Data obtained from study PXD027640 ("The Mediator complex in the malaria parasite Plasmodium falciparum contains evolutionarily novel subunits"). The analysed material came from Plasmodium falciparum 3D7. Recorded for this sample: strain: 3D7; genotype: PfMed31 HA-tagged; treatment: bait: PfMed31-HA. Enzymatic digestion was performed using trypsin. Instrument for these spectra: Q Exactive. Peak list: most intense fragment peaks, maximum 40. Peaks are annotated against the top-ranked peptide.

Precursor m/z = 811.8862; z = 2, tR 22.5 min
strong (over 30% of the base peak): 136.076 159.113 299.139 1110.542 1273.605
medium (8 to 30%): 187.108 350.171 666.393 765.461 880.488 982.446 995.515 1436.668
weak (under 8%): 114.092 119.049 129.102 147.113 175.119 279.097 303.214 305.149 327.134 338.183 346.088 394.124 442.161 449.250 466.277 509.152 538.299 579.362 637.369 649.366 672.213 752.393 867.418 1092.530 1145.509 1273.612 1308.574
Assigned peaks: y1 +K (147.113), y2 +R (303.214), y3 +Y (466.277), y4 +L (579.362), y5 +S (666.393), y6 +V (765.461), y7 +D (880.488), y8 +D (995.515), y9 +D (1110.542), y10 +Y (1273.605), y11 +Y (1436.668), b2 +SV (187.108), b3 +Y (350.171), y1-H2O (129.102), y3-NH3 (449.250), y5-NH3 (649.366), y9-H2O (1092.530), a2 (159.113), internal YD (279.097), internal YY-CO (299.139), internal YY (327.134), internal DDD (346.088), internal YDD (394.124), internal YYD (442.161), internal YDDD (509.152), Imm-Y (136.076)
Possible identities:
1. SVYYDDDVSLYRK (0.99)
Mods: none; Chemical formula: C73H107N17O25; Theoretical neutral mass: 1621.7624 Da; Backbone bonds with an ion: 11 of 12; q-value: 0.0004; Protein's organism: Plasmodium falciparum; Neutral mass: 1621.758 Da; Order not fixed by the main ion series: S1-V2